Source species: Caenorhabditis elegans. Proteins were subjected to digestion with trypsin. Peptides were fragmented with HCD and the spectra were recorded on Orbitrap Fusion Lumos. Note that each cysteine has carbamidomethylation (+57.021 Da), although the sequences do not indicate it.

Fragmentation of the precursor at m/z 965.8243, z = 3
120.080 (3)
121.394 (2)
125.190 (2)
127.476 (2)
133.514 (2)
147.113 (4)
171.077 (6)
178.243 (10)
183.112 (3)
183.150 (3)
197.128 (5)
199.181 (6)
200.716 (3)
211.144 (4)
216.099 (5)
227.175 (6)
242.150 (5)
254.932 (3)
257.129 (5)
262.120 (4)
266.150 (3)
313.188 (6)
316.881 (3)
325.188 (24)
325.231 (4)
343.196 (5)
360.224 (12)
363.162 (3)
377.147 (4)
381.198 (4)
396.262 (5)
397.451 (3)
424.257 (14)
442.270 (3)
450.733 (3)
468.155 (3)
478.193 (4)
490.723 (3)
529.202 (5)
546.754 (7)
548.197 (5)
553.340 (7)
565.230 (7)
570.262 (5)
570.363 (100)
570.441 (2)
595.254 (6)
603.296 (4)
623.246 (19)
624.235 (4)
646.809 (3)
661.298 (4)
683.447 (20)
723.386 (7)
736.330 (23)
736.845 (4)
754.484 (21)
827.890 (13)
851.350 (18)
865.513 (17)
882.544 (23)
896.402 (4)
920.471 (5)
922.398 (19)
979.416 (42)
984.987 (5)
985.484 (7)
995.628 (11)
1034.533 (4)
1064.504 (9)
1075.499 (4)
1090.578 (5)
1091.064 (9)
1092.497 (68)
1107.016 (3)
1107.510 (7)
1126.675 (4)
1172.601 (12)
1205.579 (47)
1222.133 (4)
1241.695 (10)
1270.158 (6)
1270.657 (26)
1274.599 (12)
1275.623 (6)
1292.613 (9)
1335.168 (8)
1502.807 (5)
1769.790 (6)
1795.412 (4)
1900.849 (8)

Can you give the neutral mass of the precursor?
2894.451 Da, found by subtracting 1.00728 from the m/z and multiplying the difference by 3.

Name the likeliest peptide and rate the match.
(+42.01)-ADQEHIDAGLLSTNFDMIQALPLNVK (confidence 99%)

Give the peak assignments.
* 120.080 = immonium F
* 147.113 = y1
* 183.150 = int LP-CO
* 199.181 = int LL-CO
* 211.144 = int LP
* 216.099 = int TN
* 227.175 = int LL
* 242.150 = int IQ
* 262.120 = int NF
* 313.188 = int IQA
* 325.188 = int PLN
* 343.196 = y3-NH3
* 360.224 = y3
* 377.147 = int NFD
* 424.257 = int PLNV
* 478.193 = int TNFD
* 546.754 = b10++
* 553.340 = y5-NH3
* 570.363 = y5
* 603.296 = b11++
* 623.246 = b5
* 646.809 = b12++
* 683.447 = y6
* 736.330 = b6
* 754.484 = y7
* 827.890 = b15++
* 851.350 = b7
* 865.513 = y8-NH3
* 882.544 = y8
* 922.398 = b8
* 979.416 = b9
* 995.628 = y9
* 1064.504 = a10
* 1092.497 = b10
* 1107.016 = b20++
* 1107.510 = b20++ 13C
* 1126.675 = y10
* 1205.579 = b11
* 1241.695 = y11
* 1270.158 = y23++
* 1274.599 = b12-H2O
* 1292.613 = b12
* 1502.807 = y13
* 1769.790 = b16
* 1900.849 = b17

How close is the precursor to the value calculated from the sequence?
The expected m/z is 965.8234, making the error +0.9 ppm.

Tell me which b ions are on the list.
b5, b6, b7, b8, b9, b10, b11, b12, b15, b16, b17 and b20.

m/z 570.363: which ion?
Assignment for m/z 570.363: y5, i.e. the last 5 residues (PLNVK), charge 1+.

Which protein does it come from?
Nucleosome assembly protein 1-like 1 (nap-1, Q19007), residues 2 to 27.